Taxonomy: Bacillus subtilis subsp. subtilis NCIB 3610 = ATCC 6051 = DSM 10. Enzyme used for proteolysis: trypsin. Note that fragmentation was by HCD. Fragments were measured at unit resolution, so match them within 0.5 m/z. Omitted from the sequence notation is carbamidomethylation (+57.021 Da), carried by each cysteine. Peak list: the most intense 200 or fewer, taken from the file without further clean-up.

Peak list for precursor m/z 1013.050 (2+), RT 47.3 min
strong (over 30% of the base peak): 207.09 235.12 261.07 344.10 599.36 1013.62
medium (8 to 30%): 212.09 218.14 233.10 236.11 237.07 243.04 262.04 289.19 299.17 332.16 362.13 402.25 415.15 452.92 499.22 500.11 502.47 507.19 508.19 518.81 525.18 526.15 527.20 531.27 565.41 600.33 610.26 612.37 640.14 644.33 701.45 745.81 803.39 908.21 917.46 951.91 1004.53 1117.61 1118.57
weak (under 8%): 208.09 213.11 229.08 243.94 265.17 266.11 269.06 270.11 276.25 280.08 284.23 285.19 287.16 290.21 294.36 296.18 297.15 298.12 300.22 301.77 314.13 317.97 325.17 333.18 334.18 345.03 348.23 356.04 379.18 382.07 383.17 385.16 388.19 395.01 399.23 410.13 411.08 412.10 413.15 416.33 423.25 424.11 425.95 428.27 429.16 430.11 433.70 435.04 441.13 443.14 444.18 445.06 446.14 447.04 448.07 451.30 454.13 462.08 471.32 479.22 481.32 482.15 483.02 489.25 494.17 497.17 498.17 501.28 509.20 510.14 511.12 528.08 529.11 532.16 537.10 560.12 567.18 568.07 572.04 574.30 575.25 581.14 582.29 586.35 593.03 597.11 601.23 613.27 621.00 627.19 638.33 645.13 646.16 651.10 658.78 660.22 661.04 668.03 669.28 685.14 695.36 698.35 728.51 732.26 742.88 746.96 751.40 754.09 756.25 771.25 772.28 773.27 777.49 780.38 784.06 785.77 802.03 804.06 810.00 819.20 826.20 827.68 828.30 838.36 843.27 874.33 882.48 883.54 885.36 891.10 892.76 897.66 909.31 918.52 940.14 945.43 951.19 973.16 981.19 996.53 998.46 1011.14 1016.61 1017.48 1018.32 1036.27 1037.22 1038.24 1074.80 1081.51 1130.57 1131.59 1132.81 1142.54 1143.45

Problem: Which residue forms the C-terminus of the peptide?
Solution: Lysine, symbol K.

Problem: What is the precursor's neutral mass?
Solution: It is 2024.085 Da, since (m/z − 1.00728) × 2 gives that value.

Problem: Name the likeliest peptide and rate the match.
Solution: M[Oxidation]LTYIGNVTVNGFPGIGKK
Probability correct: 99%

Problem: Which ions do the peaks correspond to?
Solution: 332.16 [y3]; 599.36 [y6]; 803.39 [y8]; 917.46 [y9]; 1016.61 [y10]; 1117.61 [y11]; 261.07 [b2]; 362.13 [b3]; 525.18 [b4]; 638.33 [b5]; 695.36 [b6]; 314.13 [y3-H2O]; 428.27 [y4-NH3]; 243.04 [b2-H2O]; 344.10 [b3-H2O]; 507.19 [b4-H2O]; 233.10 [a2]; 497.17 [a4]; 610.26 [a5]; 508.19 [b4-H2O isotope]; 600.33 [y6 isotope]; 918.52 [y9 isotope]

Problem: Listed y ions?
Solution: y3, y6, y8, y9, y10 and y11.

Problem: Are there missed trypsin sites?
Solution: 1 missed, following K18.

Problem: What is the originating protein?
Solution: Pyruvate carboxylase (pyc, Q9KWU4), residues 471 to 489.

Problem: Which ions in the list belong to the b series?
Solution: b2, b3, b4, b5 and b6.